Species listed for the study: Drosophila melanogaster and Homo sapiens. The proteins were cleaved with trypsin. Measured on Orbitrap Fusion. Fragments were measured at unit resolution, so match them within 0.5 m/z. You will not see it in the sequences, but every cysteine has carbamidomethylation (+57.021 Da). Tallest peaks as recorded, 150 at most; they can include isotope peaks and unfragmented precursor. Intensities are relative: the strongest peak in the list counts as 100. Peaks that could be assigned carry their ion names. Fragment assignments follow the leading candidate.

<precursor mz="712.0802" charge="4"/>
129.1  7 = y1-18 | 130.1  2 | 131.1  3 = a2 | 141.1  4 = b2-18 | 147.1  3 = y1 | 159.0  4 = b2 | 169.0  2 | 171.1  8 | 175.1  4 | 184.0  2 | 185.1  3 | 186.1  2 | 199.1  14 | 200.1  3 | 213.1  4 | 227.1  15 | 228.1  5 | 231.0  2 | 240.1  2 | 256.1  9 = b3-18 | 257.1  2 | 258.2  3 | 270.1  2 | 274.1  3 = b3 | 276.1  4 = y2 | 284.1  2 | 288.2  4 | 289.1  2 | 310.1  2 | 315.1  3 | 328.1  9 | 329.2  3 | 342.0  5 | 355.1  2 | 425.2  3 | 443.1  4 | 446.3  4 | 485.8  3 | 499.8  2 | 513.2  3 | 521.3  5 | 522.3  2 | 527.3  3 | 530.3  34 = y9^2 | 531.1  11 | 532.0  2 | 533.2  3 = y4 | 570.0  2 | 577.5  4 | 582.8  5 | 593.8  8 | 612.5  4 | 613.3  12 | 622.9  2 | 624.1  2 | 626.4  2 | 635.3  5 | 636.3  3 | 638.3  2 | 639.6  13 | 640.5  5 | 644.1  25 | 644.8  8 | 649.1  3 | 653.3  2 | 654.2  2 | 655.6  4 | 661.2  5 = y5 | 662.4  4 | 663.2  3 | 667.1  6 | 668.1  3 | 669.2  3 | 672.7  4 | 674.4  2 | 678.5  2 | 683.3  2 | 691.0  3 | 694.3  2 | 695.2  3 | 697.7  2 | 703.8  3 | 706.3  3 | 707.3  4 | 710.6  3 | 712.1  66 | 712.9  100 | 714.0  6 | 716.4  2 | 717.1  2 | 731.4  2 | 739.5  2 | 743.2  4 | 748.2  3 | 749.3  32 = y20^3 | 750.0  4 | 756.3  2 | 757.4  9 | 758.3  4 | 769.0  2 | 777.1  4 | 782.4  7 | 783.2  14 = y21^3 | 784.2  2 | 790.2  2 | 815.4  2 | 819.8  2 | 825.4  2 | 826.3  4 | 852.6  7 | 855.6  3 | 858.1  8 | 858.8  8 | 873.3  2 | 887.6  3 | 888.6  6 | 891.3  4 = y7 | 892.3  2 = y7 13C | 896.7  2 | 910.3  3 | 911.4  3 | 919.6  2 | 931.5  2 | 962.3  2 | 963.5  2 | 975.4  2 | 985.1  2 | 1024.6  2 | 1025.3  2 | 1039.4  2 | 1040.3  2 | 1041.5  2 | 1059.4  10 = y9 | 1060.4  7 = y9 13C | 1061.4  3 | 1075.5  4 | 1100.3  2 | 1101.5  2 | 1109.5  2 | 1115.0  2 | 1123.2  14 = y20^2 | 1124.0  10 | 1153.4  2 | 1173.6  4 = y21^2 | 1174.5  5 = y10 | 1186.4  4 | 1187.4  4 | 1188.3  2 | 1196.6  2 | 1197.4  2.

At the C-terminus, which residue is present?
Lysine, K.

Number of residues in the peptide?
A total of 26 residues.

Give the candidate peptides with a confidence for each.
ASDPETPTSVARDENTDPATEKQEEK
Probability: 99%

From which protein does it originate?
Proteasomal ubiquitin receptor ADRM1 homolog (Rpn13, Q7K2G1, Drosophila melanogaster), residues 362 to 387.

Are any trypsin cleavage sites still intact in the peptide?
2, on the C-terminal side of R12 and K22.